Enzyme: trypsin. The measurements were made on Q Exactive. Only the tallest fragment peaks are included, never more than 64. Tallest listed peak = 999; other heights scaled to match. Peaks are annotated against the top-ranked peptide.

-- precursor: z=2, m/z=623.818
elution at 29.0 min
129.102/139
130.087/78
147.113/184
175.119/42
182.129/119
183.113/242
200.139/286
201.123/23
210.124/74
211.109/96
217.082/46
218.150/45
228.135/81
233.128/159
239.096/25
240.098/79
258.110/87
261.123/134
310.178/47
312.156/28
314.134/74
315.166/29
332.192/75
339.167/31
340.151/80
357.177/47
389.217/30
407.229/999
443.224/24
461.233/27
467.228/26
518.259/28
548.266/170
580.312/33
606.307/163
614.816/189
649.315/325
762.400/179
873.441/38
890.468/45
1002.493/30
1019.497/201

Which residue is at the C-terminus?
The residue is lysine (K).

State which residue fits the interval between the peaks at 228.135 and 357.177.
Delta = 129.042; match: glutamate (E) (residue mass 129.043).

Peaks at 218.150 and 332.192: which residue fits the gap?
Difference 114.042, in line with asparagine (N) (residue mass 114.043).

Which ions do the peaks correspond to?
y1 = 147.113, y2 = 218.150, y3 = 332.192, y4 = 461.233, y5 = 548.266, y6 = 649.315, y7 = 762.400, y9 = 1019.497, b2 = 228.135, b3 = 357.177, y1-H2O = 129.102, y1-NH3 = 130.087, y2-NH3 = 201.123, y3-NH3 = 315.166, y4-H2O = 443.224, b2-H2O = 210.124, b2-NH3 = 211.109, b3-H2O = 339.167, b3-NH3 = 340.151, b4-H2O = 467.228, b5-H2O = 580.312, a2 = 200.139, precursor-H2O++ = 614.816, internal SE = 217.082, internal EQ-H2O = 240.098, internal EQ = 258.110

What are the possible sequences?
QVEQLTSENAK
Probability correct: 0.99

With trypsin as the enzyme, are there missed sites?
None.